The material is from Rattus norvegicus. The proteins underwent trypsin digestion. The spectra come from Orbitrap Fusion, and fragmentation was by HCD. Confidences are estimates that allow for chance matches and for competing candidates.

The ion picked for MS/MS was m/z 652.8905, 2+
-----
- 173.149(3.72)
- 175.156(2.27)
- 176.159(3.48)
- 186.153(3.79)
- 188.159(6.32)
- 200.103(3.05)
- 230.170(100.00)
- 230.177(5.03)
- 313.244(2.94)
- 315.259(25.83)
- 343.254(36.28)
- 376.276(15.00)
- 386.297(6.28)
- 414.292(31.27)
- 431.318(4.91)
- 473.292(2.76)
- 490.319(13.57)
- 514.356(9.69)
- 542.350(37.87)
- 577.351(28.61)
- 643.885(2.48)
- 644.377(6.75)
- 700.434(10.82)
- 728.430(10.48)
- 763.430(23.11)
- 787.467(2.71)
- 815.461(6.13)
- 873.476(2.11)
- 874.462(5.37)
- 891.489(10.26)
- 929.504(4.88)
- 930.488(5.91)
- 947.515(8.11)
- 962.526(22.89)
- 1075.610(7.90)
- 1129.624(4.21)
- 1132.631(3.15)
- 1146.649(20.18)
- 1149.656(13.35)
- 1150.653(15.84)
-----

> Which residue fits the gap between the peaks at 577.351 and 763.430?
The distance between the peaks is 186.079, which fits the residue mass of tryptophan (W), 186.079.

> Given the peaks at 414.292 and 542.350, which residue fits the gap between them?
A gap of 128.058 fits glutamine (Q), residue mass 128.059.

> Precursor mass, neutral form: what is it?
It is 1303.766 Da, since (m/z − 1.00728) × 2 gives that value.

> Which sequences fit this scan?
1. (tmt)-LAQWSNK(tmt) (confidence 99%)

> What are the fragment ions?
376.276 y1; 490.319 y2; 577.351 y3; 763.430 y4; 891.489 y5; 962.526 y6; 343.254 b1; 414.292 b2; 542.350 b3; 728.430 b4; 815.461 b5; 929.504 b6; 473.292 y2-NH3; 873.476 y5-H2O; 874.462 y5-NH3; 315.259 a1; 386.297 a2; 514.356 a3; 700.434 a4; 787.467 a5; 643.885 parent-H2O²⁺; 644.377 parent-NH3²⁺; 200.103 internal AQ; 230.170 tag ion

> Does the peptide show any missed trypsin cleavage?
Zero.